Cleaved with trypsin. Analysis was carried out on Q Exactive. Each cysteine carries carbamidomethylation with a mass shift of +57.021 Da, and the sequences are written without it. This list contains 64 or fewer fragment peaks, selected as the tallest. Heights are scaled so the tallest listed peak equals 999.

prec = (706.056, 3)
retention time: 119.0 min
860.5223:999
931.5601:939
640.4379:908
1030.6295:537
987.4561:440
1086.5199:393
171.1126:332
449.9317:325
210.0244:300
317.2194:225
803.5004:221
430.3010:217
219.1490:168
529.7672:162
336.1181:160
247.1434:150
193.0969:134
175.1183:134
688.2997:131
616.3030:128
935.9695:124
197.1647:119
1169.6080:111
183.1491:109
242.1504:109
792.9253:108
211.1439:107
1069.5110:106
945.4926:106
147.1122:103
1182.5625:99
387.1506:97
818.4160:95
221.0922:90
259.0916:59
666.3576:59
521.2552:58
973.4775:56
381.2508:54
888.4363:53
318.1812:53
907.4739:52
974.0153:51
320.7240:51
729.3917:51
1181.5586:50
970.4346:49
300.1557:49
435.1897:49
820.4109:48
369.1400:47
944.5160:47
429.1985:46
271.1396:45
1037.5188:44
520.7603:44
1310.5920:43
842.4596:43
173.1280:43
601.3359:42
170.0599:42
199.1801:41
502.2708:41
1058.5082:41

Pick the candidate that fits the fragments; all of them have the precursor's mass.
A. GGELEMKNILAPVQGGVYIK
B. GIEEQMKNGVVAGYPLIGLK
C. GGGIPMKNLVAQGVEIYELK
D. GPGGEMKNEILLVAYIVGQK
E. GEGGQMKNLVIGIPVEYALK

Pick B, GIEEQMKNGVVAGYPLIGLK. Count of matched b and y ions: 1 for A, 15 for B, 1 for C, 1 for D and 2 for E.

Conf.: 0.99
Explained peaks: 147.1122: y1+ | 171.1126: b2+ | 183.1491: PL-CO internal | 193.0969: GY-CO internal | 211.1439: PL internal | 221.0922: GY internal | 259.0916: EE internal | 271.1396: NGV internal | 300.1557: b3+ | 317.2194: y3+ | 320.7240: y6++ | 369.1400: EEQ-H2O internal | 381.2508: PLIG internal | 387.1506: EEQ internal | 429.1985: b4+ | 430.3010: y4+ | 640.4379: y6+ | 688.2997: b6+ | 803.5004: y7+ | 860.5223: y8+ | 931.5601: y9+ | 970.4346: b9-NH3+ | 987.4561: b9+ | 1030.6295: y10+ | 1069.5110: b10-NH3+ | 1086.5199: b10+